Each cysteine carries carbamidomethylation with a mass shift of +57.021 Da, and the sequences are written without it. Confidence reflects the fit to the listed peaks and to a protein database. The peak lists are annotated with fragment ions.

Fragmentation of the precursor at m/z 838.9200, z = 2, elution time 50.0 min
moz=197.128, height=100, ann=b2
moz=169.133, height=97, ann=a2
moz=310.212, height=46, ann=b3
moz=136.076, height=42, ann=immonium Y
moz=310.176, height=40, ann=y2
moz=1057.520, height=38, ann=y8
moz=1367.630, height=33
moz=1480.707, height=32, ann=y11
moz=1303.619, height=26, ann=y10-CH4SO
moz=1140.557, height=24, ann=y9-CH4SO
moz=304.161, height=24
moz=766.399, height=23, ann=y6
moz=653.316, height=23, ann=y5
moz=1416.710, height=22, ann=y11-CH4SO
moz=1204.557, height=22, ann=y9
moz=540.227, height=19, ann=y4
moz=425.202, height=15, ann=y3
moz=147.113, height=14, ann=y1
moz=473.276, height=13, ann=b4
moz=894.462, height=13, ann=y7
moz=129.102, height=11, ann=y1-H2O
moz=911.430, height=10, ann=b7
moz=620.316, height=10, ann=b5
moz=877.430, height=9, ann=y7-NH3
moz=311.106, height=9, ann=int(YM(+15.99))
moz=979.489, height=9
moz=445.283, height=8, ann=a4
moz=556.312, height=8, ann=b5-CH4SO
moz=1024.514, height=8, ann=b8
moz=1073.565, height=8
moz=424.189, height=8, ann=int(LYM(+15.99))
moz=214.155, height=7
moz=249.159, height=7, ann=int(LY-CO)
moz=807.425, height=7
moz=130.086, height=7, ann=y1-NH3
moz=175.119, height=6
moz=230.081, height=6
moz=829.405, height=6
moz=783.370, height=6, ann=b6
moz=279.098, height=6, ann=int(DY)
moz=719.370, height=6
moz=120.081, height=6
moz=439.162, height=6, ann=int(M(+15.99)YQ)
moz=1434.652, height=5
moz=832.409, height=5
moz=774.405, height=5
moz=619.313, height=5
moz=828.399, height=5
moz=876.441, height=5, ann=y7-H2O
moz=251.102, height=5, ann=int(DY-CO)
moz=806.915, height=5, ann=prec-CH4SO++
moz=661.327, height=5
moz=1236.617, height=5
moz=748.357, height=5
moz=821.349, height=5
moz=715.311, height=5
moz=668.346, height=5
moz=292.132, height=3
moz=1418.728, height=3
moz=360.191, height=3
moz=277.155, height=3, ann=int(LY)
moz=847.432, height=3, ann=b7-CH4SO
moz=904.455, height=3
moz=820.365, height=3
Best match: PVLYM(+15.99)YQLLDDYK, firm, 99%
Modified residues: oxidation on M5; Monoisotopic mass: 1675.8167 Da; Precursor error: +5.2 ppm; Intensity explained: 80%; Neutral mass: 1675.825 Da

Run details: Organism of origin: Homo sapiens. Fragment ions were generated by HCD.